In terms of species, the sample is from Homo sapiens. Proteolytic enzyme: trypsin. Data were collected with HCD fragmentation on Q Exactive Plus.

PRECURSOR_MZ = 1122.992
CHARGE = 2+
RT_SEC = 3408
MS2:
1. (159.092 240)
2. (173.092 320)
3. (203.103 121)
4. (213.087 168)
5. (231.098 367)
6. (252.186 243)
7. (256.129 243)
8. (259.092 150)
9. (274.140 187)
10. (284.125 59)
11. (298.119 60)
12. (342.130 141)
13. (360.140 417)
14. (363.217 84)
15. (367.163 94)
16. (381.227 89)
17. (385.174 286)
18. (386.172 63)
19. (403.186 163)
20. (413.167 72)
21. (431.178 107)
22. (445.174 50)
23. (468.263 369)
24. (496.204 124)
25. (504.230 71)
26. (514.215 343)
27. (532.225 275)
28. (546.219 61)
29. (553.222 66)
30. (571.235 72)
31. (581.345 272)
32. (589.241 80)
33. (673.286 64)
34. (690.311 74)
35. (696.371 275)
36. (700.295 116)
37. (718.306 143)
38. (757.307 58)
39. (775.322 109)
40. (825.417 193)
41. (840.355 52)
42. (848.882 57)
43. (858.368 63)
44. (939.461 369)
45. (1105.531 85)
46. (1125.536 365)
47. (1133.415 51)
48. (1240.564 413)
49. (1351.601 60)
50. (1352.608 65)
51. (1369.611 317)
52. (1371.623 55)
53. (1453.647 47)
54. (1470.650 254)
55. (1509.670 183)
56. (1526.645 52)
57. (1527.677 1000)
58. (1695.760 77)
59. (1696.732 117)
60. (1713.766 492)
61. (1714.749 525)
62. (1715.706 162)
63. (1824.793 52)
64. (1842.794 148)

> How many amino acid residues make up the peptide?
The peptide has 19 residues.

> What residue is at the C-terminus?
K (lysine).

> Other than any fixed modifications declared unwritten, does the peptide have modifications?
Yes. Modification list: a SILAC label on K19.

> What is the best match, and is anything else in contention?
TATEEWGTEDWNEDLSETK(+4) (prob. 0.99)

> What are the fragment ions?
m/z 252.186: y2
m/z 381.227: y3
m/z 468.263: y4
m/z 581.345: y5
m/z 696.371: y6
m/z 825.417: y7
m/z 939.461: y8
m/z 1125.536: y9
m/z 1240.564: y10
m/z 1369.611: y11
m/z 1470.650: y12
m/z 1527.677: y13
m/z 1713.766: y14
m/z 1842.794: y15
m/z 173.092: b2
m/z 274.140: b3
m/z 403.186: b4
m/z 532.225: b5
m/z 718.306: b6
m/z 775.322: b7
m/z 363.217: y3-H2O
m/z 1351.601: y11-H2O
m/z 1509.670: y13-H2O
m/z 1695.760: y14-H2O
m/z 1696.732: y14-NH3
m/z 1824.793: y15-H2O
m/z 256.129: b3-H2O
m/z 385.174: b4-H2O
m/z 514.215: b5-H2O
m/z 700.295: b6-H2O
m/z 858.368: b8-H2O
m/z 504.230: a5
m/z 690.311: a6
m/z 203.103: internal TE-CO
m/z 213.087: internal TE-H2O
m/z 231.098: internal TE
m/z 259.092: internal EE
m/z 342.130: internal TEE-H2O
m/z 360.140: internal TEE
m/z 431.178: internal ATEE
m/z 445.174: internal EEW
m/z 546.219: internal TEEW
m/z 159.092: Imm-W
m/z 1352.608: y11-H2O 13C